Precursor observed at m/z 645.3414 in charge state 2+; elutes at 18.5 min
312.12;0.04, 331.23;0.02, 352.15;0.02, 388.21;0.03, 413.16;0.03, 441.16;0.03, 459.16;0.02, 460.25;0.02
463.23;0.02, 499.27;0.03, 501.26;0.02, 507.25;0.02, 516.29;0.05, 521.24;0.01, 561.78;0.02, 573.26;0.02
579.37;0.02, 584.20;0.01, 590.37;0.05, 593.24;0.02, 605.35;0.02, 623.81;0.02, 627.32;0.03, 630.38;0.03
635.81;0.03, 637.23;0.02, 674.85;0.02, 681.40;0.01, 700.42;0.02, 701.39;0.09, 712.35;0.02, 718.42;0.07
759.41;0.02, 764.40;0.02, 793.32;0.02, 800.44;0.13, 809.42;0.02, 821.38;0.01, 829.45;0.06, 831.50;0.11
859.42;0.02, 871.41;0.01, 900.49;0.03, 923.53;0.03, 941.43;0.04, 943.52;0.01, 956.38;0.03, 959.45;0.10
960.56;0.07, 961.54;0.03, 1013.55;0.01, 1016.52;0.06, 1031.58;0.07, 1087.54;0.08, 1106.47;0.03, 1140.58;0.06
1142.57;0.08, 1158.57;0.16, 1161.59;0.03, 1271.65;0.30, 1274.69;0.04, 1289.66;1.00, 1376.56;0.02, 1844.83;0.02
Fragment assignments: {"331.23": "y3 +KAI", "590.37": "y5 +KM", "718.42": "y6 +Q", "831.50": "y7 +L", "960.56": "y8 +E", "1031.58": "y9 +A", "516.29": "y9++", "459.16": "b4", "959.45": "b8", "1087.54": "b9 +K", "1158.57": "b10 +A", "701.39": "y6-NH3", "943.52": "y8-NH3", "1013.55": "y9-H2O", "312.12": "b3-H2O", "441.16": "b4-H2O", "941.43": "b8-H2O", "1140.58": "b10-H2O", "1289.66": "prec"}
Possible sequences: {"EEAELQKMKAI": 0.99}
PTMs: none
Chemical formula: C55H96N14O19S
Calculated mass: 1288.6697 Da
Intensity explained: 58%
Organism: Homo sapiens

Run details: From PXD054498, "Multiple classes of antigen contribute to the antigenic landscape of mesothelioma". Organism of origin: Homo sapiens. Sample details: material: pleural effusion cells; clinical group: epithelioid malignant pleural mesothelioma; extract: HLA class I peptides (W6/32 immunoprecipitation). Digestion protocol: none (no protease). Instrument for these spectra: Bruker Daltonics timsTOF series.